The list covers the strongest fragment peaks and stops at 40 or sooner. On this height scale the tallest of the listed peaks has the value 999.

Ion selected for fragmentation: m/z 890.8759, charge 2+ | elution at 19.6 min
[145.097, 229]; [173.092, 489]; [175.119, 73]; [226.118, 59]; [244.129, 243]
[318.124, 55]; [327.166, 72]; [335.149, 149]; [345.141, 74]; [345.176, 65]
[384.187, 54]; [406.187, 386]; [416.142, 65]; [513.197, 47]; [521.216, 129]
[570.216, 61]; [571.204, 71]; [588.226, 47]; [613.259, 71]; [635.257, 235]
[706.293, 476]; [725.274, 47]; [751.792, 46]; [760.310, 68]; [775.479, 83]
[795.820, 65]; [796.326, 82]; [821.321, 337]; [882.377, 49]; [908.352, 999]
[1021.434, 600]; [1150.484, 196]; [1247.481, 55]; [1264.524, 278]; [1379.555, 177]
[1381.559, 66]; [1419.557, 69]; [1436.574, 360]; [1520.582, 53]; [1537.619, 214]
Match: TAATGDNELSDANDAC[+57.0215]R
Reliability: 0.99
Mods: carbamidomethylation on C16
Theoretical neutral mass: 1779.7330 Da
Explained intensity: 92%
Bonds covered: 15 of 16
Precursor neutral mass: 1779.737 Da
Order not fixed by the main ion series: T1-A2
Matched peaks: a2 at 145.097, b2 at 173.092, y1 at 175.119, b3-18 at 226.118, b3 at 244.129, y2-17 at 318.124, b4-18 at 327.166, y2 at 335.149, ATGD internal at 345.141, b4 at 345.176, b5-18 at 384.187, y3 at 406.187, GDNE internal at 416.142, y4 at 521.216, b7-18 at 613.259, y5 at 635.257, y6 at 706.293, b8 at 760.310, y15-18^2 at 795.820, y15-17^2 at 796.326, y7 at 821.321, y8 at 908.352, y9 at 1021.434, y10 at 1150.484, y11 at 1264.524, y12 at 1379.555, y13-17 at 1419.557, y13 at 1436.574, y14-17 at 1520.582, y14 at 1537.619

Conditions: The protein sample was treated with trypsin for digestion. Fragmentation mode: HCD.